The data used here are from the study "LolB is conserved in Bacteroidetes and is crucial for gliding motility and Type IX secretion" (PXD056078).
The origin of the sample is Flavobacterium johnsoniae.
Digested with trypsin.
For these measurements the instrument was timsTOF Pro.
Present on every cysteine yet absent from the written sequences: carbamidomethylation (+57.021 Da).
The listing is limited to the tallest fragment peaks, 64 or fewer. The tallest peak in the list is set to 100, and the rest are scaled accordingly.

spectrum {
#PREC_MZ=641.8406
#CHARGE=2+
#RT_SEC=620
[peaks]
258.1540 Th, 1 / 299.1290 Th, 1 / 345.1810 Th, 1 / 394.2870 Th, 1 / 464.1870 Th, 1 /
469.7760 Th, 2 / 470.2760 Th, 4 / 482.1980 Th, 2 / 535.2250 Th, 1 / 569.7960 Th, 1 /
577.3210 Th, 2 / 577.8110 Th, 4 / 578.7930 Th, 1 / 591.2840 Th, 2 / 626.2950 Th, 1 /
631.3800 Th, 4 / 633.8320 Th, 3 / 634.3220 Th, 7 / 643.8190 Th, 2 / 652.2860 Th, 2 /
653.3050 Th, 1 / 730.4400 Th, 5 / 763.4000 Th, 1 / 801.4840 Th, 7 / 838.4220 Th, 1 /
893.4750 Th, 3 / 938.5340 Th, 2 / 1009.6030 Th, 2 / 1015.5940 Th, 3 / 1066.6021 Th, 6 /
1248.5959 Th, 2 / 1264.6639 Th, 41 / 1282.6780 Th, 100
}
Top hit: ESGAHAVKLEGGK
Assignment confidence: secure
Formula: C54H91N17O19; Monoisotopic mass: 1281.6677 Da; Error: -0.8 ppm; Matched intensity: 62%; Bonds covered: 7 of 12; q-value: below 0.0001; Protein's organism: Flavobacterium johnsoniae; Observed mass: 1281.667 Da; Residues whose order the peaks leave open: G3-A4, K8-L9, E10-K13
Annotation: b5-H2O (464.1870), y9++ (469.7760), b5 (482.1980), b6-H2O (535.2250), y12++ (577.3210), y6 (631.3800), y7 (730.4400), y8 (801.4840), b9 (893.4750), y9 (938.5340), y11 (1066.6021), parent (1282.6780)